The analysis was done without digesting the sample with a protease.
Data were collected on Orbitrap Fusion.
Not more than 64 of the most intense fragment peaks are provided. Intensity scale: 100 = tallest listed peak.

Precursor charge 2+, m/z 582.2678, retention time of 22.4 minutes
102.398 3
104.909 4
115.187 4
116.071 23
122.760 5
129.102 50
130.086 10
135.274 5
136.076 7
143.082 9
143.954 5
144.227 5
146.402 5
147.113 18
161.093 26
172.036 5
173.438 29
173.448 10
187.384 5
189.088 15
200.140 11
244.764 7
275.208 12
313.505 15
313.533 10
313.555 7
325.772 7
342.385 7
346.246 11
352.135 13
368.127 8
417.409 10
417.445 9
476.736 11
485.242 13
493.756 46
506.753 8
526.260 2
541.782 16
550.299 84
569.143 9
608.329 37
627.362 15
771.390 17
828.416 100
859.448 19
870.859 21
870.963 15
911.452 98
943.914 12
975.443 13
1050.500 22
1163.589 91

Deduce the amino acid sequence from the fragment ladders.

Precursor m/z = 582.2678, charge = 2+, neutral mass = 1162.521 Da.

y series, C-terminal residue first, counted from water plus a proton (19.018):
y1 147.113: +128.095 = K
y2 275.208: +128.095 = K
y3 346.246: +71.038 = A
y5 608.329: +262.083 = a mass that would fit D + F, or M + M
y6 771.390: +163.061 = Y
y7 828.416: +57.026 = G
y8 975.443: +147.027 = M(+15.99)
Remainder from the last y ion to MH+: 188.09 = a mass that would fit S + T

These singly charged ions give only part of the sequence: [gap 188.09]M(+15.99)GY[gap 262.083]AKK.

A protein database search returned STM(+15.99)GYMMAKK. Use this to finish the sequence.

188.09: ST, 188.080 by calculation
262.083: MM, 262.081 by calculation
The peptide's calculated mass is 1162.518 Da.

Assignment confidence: 99%
Labelled peaks:
- y1 +K, 147.113
- y2 +K, 275.208
- y3 +A, 346.246
- y5 +MM, 608.329
- y6 +Y, 771.390
- y7 +G, 828.416
- y8 +M(+15.99), 975.443
- b2 +ST, 189.088
- y1-H2O, 129.102
- y1-NH3, 130.086
- y8-CH4SO, 911.452
- a2, 161.093
- int. GYM, 352.135
- int. M(+15.99)GY, 368.127
- imm. Y, 136.076